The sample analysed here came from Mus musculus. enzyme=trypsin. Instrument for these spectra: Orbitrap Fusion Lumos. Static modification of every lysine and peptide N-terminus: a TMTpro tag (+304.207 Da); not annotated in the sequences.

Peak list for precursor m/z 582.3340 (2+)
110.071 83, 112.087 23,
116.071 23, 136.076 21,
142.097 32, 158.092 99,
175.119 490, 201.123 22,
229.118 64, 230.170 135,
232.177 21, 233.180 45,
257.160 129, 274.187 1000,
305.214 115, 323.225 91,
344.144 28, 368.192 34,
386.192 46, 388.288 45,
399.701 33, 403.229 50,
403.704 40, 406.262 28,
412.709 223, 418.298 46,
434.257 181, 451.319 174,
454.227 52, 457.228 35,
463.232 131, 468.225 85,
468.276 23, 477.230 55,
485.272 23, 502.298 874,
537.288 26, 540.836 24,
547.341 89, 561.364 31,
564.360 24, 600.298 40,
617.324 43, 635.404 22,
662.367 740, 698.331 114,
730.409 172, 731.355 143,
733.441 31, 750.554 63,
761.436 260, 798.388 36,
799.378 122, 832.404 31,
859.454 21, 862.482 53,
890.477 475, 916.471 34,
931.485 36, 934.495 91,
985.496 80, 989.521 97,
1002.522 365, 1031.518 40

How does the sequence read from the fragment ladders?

Converting the precursor at m/z 582.3340 (2+) to neutral mass gives 1162.653 Da.

y-ion ladder, read starting at the C-terminus, from H2O plus a proton (19.018):
y1 175.119: +156.101 = R
y2 274.187: +99.068 = V
y3 403.229: +129.042 = E
y4 502.298: +99.069 = V
y5 617.324: +115.026 = D
y6 730.409: +113.085 = L/I
Remainder from the last y ion to MH+: 433.25 = E with the terminal +304.21

b series (read from the N-terminus; start 1.007, a proton):
b1 434.257: +433.250 = E with the terminal +304.21
b2 547.341: +113.084 = L/I
b3 662.367: +115.026 = D
b4 761.436: +99.069 = V
b5 890.477: +129.041 = E
Interval from the last b ion to the full peptide (MH+ less H2O): 255.17 = a gap that may be R + V (this step gives no order)

The peptide comes out as EIDVEVR, calculated mass 1162.652 Da. These steps cannot tell L from I.

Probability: 0.99
Peak identities:
Imm-R-NH3	112.087
y1-NH3	158.092
y1	175.119
ID-CO internal	201.123
ID internal	229.118
y2-NH3	257.160
y2	274.187
whole tag	305.214
DVE internal	344.144
y3	403.229
a1	406.262
b1	434.257
IDVE internal	457.228
y4-NH3	485.272
y4	502.298
b2	547.341
y5-NH3	600.298
y5	617.324
b3	662.367
y6	730.409
a4	733.441
b4	761.436
a5	862.482
b5	890.477